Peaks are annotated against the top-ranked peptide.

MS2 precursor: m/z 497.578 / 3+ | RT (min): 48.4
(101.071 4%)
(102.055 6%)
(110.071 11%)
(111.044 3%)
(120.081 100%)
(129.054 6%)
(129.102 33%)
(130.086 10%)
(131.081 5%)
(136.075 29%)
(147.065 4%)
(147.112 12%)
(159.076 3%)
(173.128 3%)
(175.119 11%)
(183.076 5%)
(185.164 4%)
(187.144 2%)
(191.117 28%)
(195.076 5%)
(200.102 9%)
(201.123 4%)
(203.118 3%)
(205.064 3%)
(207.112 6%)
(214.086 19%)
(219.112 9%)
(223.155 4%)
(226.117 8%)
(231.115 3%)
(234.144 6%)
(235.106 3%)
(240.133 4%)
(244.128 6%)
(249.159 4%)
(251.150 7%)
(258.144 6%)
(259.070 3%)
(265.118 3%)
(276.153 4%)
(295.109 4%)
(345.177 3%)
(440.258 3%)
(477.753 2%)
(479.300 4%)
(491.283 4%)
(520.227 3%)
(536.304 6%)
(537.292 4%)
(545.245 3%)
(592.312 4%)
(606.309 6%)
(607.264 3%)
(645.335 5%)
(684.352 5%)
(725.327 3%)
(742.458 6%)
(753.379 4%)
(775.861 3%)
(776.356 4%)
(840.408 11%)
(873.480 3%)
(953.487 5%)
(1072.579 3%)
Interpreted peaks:
ion	m/z
y1	147.112
y2	234.144
y4	491.283
y5	606.309
y6	753.379
y7	840.408
y8	953.487
b2	295.109
y1-H2O	129.102
y1-NH3	130.086
y3-H2O	345.177
b2-CH4SO	231.115
b5-H2O	520.227
internal-GSV-H2O	226.117
internal-GSV	244.128
immonium E	102.055
immonium F	120.081
Top candidate: FM[+15.9949]GSVLSFDKESK
Posterior probability: 0.99
Other contenders: -
Chemical formula: C66H103N15O22S
Calculated monoisotopic mass: 1489.7123 Da
Intensity explained: 45%
Backbone bonds with an ion: 8 of 12
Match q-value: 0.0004
From protein: FACT complex subunit Ssrp1 (Ssrp, Q05344)
Protein's organism: Drosophila melanogaster
Neutral mass: 1489.712 Da

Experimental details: Sample organism: Drosophila melanogaster. Digestion was done with trypsin. The peptide ions were fragmented by HCD; the mass spectrometer was Q Exactive.